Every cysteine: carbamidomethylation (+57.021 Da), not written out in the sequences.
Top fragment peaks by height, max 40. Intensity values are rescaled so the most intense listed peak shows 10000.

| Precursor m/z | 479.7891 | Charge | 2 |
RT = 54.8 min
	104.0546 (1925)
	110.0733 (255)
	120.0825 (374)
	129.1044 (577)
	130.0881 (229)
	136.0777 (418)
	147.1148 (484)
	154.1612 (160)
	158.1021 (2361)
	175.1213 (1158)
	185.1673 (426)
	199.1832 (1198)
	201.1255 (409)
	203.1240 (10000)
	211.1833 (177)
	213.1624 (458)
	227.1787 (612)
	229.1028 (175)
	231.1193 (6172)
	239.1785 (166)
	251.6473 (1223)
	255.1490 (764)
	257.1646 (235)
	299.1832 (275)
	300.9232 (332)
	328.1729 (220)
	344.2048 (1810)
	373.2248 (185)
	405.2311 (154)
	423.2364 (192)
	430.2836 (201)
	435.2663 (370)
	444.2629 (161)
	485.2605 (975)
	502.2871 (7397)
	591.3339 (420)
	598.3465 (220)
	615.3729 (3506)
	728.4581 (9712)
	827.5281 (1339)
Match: MVILPMVR
How sure: high
Modified residues: none; Chemical formula: C43H79N11O9S2; Monoisotopic mass: 957.5504 Da; Precursor mass error: +13.8 ppm; Share of listed intensity explained: 85%; Bonds covered: 6 of 7; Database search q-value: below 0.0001; Measured neutral mass: 957.564 Da; Order taken from the database: M6-V7
Ions assigned: 104.05 is immonium M; 175.12 is y1; 185.17 is internal-VI-CO; 199.18 is internal-IL-CO; 203.12 is a2; 213.16 is internal-VI; 227.18 is internal-IL; 229.10 is internal-PM; 231.12 is b2; 251.65 is y4 2+; 257.16 is y2-NH3; 328.17 is internal-PMV; 344.20 is b3; 405.23 is y3; 485.26 is y4-NH3; 502.29 is y4; 598.35 is y5-NH3; 615.37 is y5; 728.46 is y6; 827.53 is y7

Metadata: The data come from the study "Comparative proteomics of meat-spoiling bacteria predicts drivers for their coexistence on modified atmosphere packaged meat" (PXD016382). Conditions of this sample: material: bacterial cells; medium: meat simulation medium; time: exponential growth phase. Proteolysis: trypsin. Note that the data were acquired on Q Exactive HF-X with HCD fragmentation.